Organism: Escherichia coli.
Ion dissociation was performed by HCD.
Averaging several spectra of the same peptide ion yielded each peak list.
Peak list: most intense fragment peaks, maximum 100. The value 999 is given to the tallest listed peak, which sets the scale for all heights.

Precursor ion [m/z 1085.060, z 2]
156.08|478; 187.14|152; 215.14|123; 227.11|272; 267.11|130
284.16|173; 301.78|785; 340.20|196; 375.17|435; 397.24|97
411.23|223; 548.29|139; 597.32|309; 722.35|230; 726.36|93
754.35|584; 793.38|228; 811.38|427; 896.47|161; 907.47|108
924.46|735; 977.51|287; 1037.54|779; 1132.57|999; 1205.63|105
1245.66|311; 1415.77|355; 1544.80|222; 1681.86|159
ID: TLC(+57.02)LHEGIIPALESSHALAH
Match probability: 99%
Mods: carbamidomethylation on C3
Monoisotopic mass: 2168.1048 Da
Bonds covered: 15 of 19
Species: Escherichia coli
Residues the ladder does not order: T1-L2, P10-A11, L12-E13
Assignments:
156.08: y1
187.14: a2
215.14: b2
227.11: y2
267.11: int. HE
340.20: y3
375.17: b3
411.23: y4
548.29: y5
722.35: y7
726.36: a6
754.35: b6
811.38: b7
896.47: a8
924.46: b8
1037.54: b9
1132.57: y11
1205.63: b11
1245.66: y12
1415.77: y14
1544.80: y15
1681.86: y16